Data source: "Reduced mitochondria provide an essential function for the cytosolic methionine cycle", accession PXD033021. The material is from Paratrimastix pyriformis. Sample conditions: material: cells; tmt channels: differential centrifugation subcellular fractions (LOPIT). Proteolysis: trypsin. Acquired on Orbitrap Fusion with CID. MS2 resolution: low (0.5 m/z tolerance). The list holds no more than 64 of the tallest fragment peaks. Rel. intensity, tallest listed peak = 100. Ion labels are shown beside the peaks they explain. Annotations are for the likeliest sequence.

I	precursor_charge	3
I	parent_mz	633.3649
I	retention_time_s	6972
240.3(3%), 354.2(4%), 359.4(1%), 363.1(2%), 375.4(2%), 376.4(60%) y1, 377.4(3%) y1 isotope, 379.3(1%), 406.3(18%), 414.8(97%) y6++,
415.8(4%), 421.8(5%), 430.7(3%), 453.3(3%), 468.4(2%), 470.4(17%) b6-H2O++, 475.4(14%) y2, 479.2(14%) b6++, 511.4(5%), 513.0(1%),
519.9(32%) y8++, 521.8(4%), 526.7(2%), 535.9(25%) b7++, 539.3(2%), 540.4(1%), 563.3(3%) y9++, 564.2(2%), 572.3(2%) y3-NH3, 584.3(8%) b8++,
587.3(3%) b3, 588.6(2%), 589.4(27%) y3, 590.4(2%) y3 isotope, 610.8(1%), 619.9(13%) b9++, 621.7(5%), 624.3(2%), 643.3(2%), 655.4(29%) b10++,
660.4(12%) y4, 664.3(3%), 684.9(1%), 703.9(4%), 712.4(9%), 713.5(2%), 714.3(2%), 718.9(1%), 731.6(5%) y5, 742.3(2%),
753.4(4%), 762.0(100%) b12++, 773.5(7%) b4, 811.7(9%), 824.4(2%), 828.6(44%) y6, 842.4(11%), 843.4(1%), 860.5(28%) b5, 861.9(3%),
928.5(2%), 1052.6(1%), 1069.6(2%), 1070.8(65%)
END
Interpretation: [TMT6plex]-EVEWSPLPAANVK[TMT6plex]
How sure: 0.99
Theoretical neutral mass: 1897.0715 Da
Precursor mass error: +0.7 ppm
Intensity explained: 73%
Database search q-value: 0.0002
Protein: Narbonolide/10-deoxymethynolide synthase PikA1 (PAPYR_8948, A0ABQ8U9J5)
Organism: Paratrimastix pyriformis
Precursor neutral mass: 1897.073 Da
Order not fixed by the main ion series: E1-E3